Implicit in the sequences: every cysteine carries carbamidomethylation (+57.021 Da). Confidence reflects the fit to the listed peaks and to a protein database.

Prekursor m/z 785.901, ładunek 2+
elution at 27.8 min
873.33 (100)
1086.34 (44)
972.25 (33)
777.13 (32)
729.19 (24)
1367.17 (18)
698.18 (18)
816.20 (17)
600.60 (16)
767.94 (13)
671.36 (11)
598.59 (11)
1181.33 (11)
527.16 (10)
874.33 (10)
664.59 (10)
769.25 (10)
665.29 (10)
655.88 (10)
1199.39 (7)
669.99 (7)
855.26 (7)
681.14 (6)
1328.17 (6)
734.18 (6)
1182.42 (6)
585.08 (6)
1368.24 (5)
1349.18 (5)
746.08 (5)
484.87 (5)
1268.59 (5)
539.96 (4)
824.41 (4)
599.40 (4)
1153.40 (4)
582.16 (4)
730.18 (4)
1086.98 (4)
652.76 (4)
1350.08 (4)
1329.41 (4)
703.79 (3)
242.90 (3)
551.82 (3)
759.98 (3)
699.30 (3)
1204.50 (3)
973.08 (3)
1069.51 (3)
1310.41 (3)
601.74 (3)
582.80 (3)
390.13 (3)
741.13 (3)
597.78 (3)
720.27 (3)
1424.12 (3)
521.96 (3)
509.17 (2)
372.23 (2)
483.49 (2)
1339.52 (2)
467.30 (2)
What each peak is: 390.13 y4 | 527.16 y5 | 729.19 y7 | 816.20 y8 | 873.33 y9 | 972.25 y10 | 1086.34 y11 | 1199.39 y12 | 600.60 y12^2 | 664.59 y13^2 | 242.90 b2 | 698.18 b6 | 1181.33 b11 | 509.17 y5-H2O | 855.26 y9-H2O | 1310.41 y13-H2O | 655.88 y13-H2O^2 | 582.16 b5-NH3 | 681.14 b6-NH3 | 1153.40 a11 | 1339.52 a13 | 777.13 precursor-H2O^2 | 699.30 b6+i | 730.18 y7+i | 874.33 y9+i | 973.08 y10+i
Match: IEELNVGSMAHSVGK, probability 0.99
Modified residues: none; Backbone bonds with an ion: 9 of 14; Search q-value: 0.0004; Protein match: PTS system mannose-specific EIIAB component (C8U37_10881, A0A2T5IL11); Taxon: Trichococcus patagoniensis; Observed mass: 1569.787 Da; Residues the ladder does not order: I1-E2, M9-A10, S12-K15

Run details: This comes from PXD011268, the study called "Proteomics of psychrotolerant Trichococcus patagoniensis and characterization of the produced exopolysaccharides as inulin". The sample originates from Trichococcus patagoniensis. The sample: strain: DSM 18806T; material: cells; treatment: growth at 30 °C; extract: French press lysate, in-gel tryptic digest; fraction: gel slice c. Enzyme: trypsin. Spectra were acquired by CID fragmentation; the instrument was LTQ Orbitrap. Fragment tolerance: 0.5 m/z.